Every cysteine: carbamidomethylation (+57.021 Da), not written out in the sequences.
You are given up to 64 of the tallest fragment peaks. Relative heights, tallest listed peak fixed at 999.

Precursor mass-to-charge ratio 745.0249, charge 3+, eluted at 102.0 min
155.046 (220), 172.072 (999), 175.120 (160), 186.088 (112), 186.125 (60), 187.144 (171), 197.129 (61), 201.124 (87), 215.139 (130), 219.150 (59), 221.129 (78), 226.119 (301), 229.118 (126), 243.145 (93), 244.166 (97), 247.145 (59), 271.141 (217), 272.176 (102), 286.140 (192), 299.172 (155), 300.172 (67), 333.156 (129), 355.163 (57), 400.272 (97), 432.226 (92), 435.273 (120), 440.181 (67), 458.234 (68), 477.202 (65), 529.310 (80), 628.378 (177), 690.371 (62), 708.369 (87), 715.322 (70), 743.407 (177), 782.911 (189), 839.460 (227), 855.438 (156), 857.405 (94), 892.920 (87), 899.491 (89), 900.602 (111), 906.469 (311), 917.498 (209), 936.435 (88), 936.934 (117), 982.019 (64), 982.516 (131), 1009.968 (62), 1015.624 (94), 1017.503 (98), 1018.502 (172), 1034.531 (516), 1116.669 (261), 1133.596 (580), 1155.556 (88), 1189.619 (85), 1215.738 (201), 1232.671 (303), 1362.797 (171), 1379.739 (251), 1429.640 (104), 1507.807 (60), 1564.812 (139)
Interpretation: LTFSAGNICNHYFSADFLR
Estimated confidence: high, 99%
Mods: only the fixed ones
Theoretical neutral mass: 2232.0422 Da
Error: +4.8 ppm
Share of listed intensity explained: 18%
Cleavages seen: 11 of 18
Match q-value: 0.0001
Measured neutral mass: 2232.053 Da
Fragment ions: 175.120 is y1 | 187.144 is a2 | 197.129 is b2-H2O | 215.139 is b2 | 435.273 is y3 | 708.369 is y6 | 715.322 is y11++ | 855.438 is y7 | 857.405 is y14++ | 892.920 is y15++ | 936.435 is y16++ | 936.934 is y16++ iso1 | 1009.968 is y17++ | 1018.502 is y8 | 1155.556 is y9 | 1429.640 is y11
Probable co-eluting peptide: GNVEGVLGQFVVQYDVERPK (3+, m/z 745.06): 172.072 is b2 | 244.166 is y2 | 271.141 is b3 | 529.310 is y4 | 628.378 is y5 | 743.407 is y6 | 906.469 is y7 | 1034.531 is y8 | 1133.596 is y9 | 1232.671 is y10 | 1379.739 is y11 | 1564.812 is y13

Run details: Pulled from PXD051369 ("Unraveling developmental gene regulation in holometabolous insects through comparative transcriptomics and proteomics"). Biological source: Bombyx mori. Recorded for this sample: material: whole animal; time: pupa, day 3 post-pupation; stage: pupa. Protein cleavage by trypsin. Fragmentation by HCD; spectra measured on Orbitrap Exploris 480.